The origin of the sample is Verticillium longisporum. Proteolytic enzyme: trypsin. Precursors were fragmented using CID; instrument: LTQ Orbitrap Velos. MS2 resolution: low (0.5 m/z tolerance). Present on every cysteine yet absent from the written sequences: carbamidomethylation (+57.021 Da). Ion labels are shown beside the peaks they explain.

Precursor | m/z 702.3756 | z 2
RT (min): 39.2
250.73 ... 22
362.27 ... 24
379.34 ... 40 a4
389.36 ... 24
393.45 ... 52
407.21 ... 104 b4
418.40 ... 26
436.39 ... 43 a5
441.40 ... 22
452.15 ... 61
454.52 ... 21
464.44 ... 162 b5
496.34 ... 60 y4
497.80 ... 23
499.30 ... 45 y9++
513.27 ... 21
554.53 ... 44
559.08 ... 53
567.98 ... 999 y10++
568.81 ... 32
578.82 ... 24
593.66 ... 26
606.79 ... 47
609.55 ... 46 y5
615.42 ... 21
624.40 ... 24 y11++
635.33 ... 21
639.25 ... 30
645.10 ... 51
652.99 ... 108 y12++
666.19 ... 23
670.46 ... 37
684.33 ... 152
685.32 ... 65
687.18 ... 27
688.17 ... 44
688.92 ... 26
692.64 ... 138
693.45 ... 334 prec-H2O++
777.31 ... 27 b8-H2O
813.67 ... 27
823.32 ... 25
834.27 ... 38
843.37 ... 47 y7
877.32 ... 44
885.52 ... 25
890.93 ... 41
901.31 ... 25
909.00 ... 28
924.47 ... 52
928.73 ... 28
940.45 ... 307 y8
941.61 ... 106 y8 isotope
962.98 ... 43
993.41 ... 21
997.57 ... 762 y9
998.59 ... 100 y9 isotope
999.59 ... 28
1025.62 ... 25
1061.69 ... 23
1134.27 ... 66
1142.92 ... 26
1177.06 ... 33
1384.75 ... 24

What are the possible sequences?
- VGLHGPYALSFSR, 99%

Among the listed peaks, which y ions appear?
y4, y5, y7, y8, y9, y10, y11 and y12.

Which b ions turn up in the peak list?
b4 and b5.

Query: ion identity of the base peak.
The ion y10++ accounts for m/z 567.98: the last 10 residues (HGPYALSFSR), charge 2+.

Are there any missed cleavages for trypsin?
It has none.